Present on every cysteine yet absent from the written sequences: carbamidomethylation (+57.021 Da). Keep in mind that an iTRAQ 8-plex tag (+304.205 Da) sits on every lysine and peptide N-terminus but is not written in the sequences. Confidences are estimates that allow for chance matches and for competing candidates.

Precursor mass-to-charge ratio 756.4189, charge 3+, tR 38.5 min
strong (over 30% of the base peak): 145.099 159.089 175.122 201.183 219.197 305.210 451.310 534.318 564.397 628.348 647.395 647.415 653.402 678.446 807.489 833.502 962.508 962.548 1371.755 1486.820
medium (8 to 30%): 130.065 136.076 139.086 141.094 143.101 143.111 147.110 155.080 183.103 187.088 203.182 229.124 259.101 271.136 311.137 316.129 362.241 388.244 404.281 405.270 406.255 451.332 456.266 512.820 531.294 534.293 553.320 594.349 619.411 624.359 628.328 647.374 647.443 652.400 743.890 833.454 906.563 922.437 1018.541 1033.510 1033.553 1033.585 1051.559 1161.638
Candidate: TQLWEAQAEVENIK (firm)
Calculated mass: 2266.2419 Da | Error: -3.1 ppm | Cleavages seen: 11 of 13 | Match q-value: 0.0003 | Protein match: Rabaptin, RAB GTPase binding effector protein 1 (RABEP1, A0ABI7YL31) | Protein positions: 180-193 | Taxon: Felis catus | Order not shown by the fragments: W4-E5, A8-E9
Ions assigned: 159.089 imm W; 271.136 int AQA; 305.210 intact tag; 406.255 b1; 451.310 y1; 534.318 b2; 564.397 y2; 619.411 a3; 647.395 b3; 678.446 y3; 807.489 y4; 906.563 y5; 962.508 b5; 1033.553 b6; 1161.638 b7

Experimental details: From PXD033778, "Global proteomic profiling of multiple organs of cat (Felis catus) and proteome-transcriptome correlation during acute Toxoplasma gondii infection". Taxonomy: Felis catus. Sample details: time: 7 days post-infection. Protease: trypsin. The mass spectrometer used for acquisition was TripleTOF 5600.